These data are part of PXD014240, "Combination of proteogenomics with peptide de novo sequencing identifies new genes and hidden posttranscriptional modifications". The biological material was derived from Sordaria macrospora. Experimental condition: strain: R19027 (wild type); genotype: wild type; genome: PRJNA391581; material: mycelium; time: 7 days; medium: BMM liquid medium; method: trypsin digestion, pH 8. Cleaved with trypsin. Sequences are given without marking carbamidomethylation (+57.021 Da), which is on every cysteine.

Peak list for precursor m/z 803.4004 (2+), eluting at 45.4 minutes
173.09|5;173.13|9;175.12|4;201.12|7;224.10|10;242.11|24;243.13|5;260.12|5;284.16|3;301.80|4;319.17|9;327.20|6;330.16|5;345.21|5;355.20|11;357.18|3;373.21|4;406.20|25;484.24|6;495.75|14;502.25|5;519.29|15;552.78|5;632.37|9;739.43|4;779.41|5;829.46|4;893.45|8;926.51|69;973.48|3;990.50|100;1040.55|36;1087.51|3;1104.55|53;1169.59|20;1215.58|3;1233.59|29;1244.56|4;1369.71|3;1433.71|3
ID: ATSLENPNM[Oxidation]LLSGSR
How sure: 99%
Also possible: -
Modifications: oxidation on M9
Error: +2.1 ppm
Protein match: Guanine nucleotide-binding protein subunit beta-like protein (SMACR_07639, A0A8S9A073)
Species: Sordaria macrospora
Observed mass: 1604.786 Da
Order taken from the database: A1-T2, G13-S14
Identified fragments:
  173.09 b2
  173.13 int(SL-CO)
  175.12 y1
  201.12 int(SL)
  242.11 b3-H2O
  243.13 int(LE)
  260.12 b3
  319.17 y3
  330.16 int(SLE)
  345.21 a4
  355.20 b4-H2O
  357.18 int(LEN)
  373.21 b4
  406.20 y4
  484.24 b5-H2O
  495.75 y9^2
  502.25 b5
  519.29 y5
  552.78 y10^2
  632.37 y6
  779.41 y7
  829.46 y8-CH4SO
  893.45 y8
  926.51 y9-CH4SO
  973.48 y9-NH3
  990.50 y9
  1040.55 y10-CH4SO
  1087.51 b10
  1104.55 y10
  1169.59 y11-CH4SO
  1215.58 y11-H2O
  1233.59 y11
  1369.71 y13-CH4SO
  1433.71 y13